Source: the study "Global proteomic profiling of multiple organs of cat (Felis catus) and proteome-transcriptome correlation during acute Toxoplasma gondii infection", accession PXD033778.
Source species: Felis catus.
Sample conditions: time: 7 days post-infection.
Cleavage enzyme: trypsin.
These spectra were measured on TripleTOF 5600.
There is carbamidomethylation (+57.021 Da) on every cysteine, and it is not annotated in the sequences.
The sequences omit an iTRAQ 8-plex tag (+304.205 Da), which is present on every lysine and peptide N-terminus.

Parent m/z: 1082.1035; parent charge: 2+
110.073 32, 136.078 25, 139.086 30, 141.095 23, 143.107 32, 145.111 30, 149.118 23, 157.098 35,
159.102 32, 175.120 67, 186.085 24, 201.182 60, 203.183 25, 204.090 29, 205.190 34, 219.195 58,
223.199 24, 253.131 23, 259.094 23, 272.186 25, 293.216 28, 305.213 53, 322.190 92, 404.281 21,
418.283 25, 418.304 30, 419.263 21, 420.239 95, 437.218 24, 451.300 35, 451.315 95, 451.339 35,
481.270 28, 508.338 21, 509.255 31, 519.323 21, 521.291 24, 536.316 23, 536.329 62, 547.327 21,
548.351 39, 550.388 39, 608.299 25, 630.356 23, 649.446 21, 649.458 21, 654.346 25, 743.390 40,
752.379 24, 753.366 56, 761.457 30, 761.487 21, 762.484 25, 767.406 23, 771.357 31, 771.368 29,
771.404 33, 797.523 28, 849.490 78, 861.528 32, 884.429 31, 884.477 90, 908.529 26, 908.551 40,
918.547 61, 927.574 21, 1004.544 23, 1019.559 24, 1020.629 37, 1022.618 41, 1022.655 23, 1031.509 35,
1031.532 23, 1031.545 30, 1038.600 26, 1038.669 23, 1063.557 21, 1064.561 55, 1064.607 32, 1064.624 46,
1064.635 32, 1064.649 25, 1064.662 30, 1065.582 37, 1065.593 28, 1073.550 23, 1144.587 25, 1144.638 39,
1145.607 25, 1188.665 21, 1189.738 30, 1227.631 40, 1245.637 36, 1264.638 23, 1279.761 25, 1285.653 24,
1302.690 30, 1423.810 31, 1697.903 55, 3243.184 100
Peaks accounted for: y1 (451.315) | y2 (550.388) | y3 (649.458) | y5 (861.528) | y6 (918.547) | y9 (1279.761) | b1 (420.239) | b2 (521.291) | b4 (771.368) | b5 (884.477) | b6 (1031.532) | b7 (1144.638) | b9 (1302.690) | b4-18 (753.366) | a4 (743.390) | immonium Y (136.078) | cleaved tag (305.213)
Likeliest peptide: DTSYLFITGPDVVK
Probability: 0.99
Modifications: only the fixed ones
Mass error: -7.4 ppm
Matched intensity: 22%
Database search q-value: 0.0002
Taxon: Felis catus
Observed mass: 2162.192 Da
Order taken from the database: S3-Y4, P10-D11